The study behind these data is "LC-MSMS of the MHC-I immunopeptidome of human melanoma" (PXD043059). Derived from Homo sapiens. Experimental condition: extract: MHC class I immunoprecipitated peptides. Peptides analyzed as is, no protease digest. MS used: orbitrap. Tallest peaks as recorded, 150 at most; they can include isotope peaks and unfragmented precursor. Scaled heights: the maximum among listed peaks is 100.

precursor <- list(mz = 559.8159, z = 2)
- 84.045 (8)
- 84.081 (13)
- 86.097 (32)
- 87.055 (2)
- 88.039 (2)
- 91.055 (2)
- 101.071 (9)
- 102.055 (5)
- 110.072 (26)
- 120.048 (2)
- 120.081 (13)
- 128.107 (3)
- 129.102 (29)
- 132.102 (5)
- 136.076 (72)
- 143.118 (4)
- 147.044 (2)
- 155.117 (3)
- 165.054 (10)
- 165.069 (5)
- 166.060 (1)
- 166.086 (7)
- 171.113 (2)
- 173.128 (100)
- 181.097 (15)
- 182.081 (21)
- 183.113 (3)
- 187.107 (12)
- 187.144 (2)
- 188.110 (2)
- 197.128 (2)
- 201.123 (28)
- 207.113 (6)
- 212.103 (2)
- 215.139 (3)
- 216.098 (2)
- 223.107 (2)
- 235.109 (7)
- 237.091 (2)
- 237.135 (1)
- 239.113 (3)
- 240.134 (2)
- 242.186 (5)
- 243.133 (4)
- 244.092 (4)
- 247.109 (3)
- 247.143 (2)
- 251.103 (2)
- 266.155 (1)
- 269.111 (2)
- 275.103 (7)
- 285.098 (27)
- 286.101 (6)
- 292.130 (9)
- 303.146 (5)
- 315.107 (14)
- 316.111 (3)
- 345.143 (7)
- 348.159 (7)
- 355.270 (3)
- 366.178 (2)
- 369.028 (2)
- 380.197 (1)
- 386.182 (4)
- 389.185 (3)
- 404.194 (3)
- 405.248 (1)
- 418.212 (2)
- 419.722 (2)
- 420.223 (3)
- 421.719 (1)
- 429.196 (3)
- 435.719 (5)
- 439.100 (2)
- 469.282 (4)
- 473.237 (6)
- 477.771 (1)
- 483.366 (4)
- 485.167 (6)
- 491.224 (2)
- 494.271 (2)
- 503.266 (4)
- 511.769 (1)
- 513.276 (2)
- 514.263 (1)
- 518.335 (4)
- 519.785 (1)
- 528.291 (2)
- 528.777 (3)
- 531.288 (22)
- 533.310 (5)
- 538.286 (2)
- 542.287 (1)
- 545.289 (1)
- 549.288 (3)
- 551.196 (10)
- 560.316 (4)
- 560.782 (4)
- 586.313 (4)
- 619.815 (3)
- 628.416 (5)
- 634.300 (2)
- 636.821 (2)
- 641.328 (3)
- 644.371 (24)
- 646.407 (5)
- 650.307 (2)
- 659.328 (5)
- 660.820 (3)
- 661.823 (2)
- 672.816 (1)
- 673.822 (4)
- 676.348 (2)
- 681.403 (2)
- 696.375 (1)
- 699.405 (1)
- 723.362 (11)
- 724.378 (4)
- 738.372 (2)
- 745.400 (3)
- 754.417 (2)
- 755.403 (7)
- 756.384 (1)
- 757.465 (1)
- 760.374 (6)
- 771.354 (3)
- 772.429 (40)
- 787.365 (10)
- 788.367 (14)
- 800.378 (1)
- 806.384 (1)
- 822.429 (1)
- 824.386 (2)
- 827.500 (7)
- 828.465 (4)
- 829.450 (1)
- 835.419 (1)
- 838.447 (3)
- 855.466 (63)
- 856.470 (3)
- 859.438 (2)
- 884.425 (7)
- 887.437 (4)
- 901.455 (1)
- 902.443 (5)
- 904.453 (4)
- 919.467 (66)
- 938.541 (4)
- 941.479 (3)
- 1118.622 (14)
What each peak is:
* 182.081 = y1
* 345.143 = y2
* 473.237 = y3
* 586.313 = y4
* 699.405 = y5
* 827.500 = y6
* 292.130 = b2
* 420.223 = b3
* 533.310 = b4
* 469.282 = b7++
* 938.541 = y7-NH3
* 275.103 = b2-NH3
* 757.465 = b6-NH3
* 1118.622 = parent
* 84.045 = imm. Q-NH3
* 84.081 = imm. K-NH3
* 86.097 = imm. L/I
* 101.071 = imm. Q
* 136.076 = imm. Y
Shortlist:
1. YQKLLKYY: very high
Mods: none
Calculated mass: 1117.6172 Da
Explained intensity: 21%
Backbone bonds with an ion: 6 of 7
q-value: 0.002
Protein: Pre-mRNA-processing-splicing factor 8 (PRPF8, Q6P2Q9)
Protein positions: 447-454